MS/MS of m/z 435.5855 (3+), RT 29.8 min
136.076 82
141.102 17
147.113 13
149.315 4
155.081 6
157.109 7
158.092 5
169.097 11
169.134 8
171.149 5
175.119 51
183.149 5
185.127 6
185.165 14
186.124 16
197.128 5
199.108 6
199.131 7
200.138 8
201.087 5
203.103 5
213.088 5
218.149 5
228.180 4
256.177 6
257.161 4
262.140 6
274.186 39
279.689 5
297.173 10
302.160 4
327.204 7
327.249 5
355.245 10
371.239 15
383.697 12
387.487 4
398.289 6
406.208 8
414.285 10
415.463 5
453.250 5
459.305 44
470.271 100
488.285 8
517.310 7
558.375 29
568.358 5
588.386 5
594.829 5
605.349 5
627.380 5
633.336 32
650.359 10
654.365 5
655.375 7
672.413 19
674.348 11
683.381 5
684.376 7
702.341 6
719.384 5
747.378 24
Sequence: RVVDYNVK[+57.0215]VR (90%)
Modified residues: carbamidomethylation on K8; Calculated mass: 1303.7361 Da; Share of listed intensity explained: 59%; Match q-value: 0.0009; Taxon: Cupriavidus metallidurans
Annotated peaks: 136.076 [imm. Y] | 157.109 [y1-H2O] | 158.092 [y1-NH3] | 175.119 [y1] | 228.180 [a2] | 256.177 [b2] | 257.161 [y2-NH3] | 274.186 [y2] | 279.689 [y4++] | 327.249 [a3] | 355.245 [b3] | 453.250 [b4-NH3] | 459.305 [y3] | 470.271 [b4] | 558.375 [y4] | 633.336 [b5] | 672.413 [y5] | 719.384 [a6] | 747.378 [b6]

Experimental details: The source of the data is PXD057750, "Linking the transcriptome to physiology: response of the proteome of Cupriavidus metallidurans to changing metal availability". The material is from Cupriavidus metallidurans CH34. Recorded for this sample: medium: Tris-buffered mineral salt medium with sodium gluconate. The peptides come from proteins digested with trypsin. Precursors were fragmented using HCD; instrument: Orbitrap Exploris 480.